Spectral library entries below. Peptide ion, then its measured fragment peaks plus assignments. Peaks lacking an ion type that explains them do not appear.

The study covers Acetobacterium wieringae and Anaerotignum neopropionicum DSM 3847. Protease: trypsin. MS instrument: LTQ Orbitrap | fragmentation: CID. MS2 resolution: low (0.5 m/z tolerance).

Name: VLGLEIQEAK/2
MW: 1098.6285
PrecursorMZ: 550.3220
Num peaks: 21
185.0 8 a2
213.1 10 b2
270.2 5 b3
329.3 3 y3-H2O
347.4 3 y3
355.2 8 a4
383.1 4 b4
475.4 9 y4
494.1 3 b5-H2O
500.9 7 y9^2
512.2 7 b5
588.4 15 y5
625.3 6 b6
717.4 36 y6
753.4 5 b7
830.5 7 y7
882.5 5 b8
887.5 100 y8
888.5 2 y8 M+1
953.3 5 b9
1000.5 4 y9
Probability correct: 0.99

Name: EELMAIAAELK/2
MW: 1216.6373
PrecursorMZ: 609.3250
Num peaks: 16
259.1 3 b2
260.2 5 y2
354.3 5 b3-H2O
389.3 11 y3
460.3 24 y4
485.1 28 b4-H2O
513.3 4 y5-H2O
531.4 100 y5
600.5 16 parent-H2O^2
644.6 40 y6
669.2 65 b6-H2O
687.3 9 b6
715.4 60 y7
740.2 15 b7-H2O
846.5 13 y8
959.6 17 y9
Probability correct: 0.99

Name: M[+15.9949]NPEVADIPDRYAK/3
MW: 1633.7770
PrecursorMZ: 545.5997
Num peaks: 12
262.2 6 b2
431.8 39 y7^2
537.2 2 y4
574.5 5 y10^2
639.0 3 y11^2
658.4 3 b6
687.5 100 y12^2
731.5 2 y6-H2O
744.5 5 y13^2
749.5 10 y6
773.2 10 b7
862.5 3 y7
Probability correct: 0.99